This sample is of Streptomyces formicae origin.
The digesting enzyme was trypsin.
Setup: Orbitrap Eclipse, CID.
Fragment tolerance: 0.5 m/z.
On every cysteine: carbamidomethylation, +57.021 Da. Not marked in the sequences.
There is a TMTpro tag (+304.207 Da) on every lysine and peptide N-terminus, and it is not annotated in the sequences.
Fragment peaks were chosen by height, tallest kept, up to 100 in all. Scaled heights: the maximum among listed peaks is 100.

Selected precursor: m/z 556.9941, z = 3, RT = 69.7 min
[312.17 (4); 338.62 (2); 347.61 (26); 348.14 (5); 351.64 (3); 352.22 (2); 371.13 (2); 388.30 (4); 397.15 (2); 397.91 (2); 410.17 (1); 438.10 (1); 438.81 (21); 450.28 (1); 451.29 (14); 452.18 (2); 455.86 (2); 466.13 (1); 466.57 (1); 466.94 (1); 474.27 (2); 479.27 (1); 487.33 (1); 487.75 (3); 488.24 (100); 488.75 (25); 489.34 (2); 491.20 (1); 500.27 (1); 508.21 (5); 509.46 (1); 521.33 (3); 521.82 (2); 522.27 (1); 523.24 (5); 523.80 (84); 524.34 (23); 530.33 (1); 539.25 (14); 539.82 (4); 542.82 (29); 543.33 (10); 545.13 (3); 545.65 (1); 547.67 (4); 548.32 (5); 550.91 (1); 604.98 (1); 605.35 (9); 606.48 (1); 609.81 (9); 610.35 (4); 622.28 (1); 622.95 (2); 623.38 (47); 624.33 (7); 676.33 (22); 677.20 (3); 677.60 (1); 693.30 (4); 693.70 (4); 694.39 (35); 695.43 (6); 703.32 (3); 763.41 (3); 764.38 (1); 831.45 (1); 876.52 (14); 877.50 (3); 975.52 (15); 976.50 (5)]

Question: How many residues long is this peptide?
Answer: It contains 10 residues.

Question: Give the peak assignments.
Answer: y3(2+) (312.17) | y4(2+) (347.61) | b5(2+) (438.81) | y1 (451.29) | y1 13C (452.18) | b6(2+) (488.24) | y2 (508.21) | b7(2+) (523.80) | y3-18 (605.35) | y3-18 13C (606.48) | y3 (623.38) | y3 13C (624.33) | y4-18 (676.33) | y4-18 13C (677.20) | y4 (694.39) | y4 13C (695.43) | b4 (763.41) | b4 13C (764.38) | b5 (876.52) | b5 13C (877.50) | b6 (975.52) | b6 13C (976.50)

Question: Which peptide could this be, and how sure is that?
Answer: ETLDLVADGK
How sure: 99%
Also possible: none in contention

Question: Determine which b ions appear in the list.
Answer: b4, b5, b6 and b7.

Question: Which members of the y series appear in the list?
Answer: y1, y2, y3 and y4.